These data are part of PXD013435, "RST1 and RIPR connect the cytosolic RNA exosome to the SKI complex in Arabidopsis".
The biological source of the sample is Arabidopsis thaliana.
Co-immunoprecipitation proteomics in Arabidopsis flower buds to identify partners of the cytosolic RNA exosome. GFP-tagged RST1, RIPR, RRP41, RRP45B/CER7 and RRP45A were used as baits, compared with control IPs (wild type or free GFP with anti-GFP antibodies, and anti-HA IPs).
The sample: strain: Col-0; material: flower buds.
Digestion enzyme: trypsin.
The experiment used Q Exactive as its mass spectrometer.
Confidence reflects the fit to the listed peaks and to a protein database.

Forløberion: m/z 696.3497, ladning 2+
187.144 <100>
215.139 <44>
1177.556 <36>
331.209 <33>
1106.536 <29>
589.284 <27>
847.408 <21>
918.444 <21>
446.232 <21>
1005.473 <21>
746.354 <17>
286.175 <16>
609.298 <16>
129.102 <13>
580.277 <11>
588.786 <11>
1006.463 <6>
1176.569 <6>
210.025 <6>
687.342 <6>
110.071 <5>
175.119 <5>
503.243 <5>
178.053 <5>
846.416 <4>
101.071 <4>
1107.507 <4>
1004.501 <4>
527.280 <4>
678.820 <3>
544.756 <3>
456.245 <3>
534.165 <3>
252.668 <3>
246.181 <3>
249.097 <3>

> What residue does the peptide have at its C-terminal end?
R, that is, arginine.

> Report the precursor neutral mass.
The calculation (m/z − 1.00728) × 2 returns 1390.685 Da.

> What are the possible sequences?
TIATSATHYN(deam)GVR, probability 0.99

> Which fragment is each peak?
- 175.119: y1 +R
- 331.209: y3 +GV
- 446.232: y4 +N(deam)
- 609.298: y5 +Y
- 746.354: y6 +H
- 847.408: y7 +T
- 918.444: y8 +A
- 1005.473: y9 +S
- 503.243: y9^2
- 1106.536: y10 +T
- 1177.556: y11 +A
- 589.284: y11^2
- 215.139: b2 +TI
- 286.175: b3 +A
- 544.756: y10-18^2
- 580.277: y11-18^2
- 456.245: b5-18
- 527.280: b6-18
- 187.144: a2
- 687.342: precursor-18^2
- 110.071: imm. H

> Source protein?
Alpha-xylosidase 1 (XYL1, Q9S7Y7), residues 502 to 514 (shared; other genes: 1).

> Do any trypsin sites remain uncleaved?
No site was missed.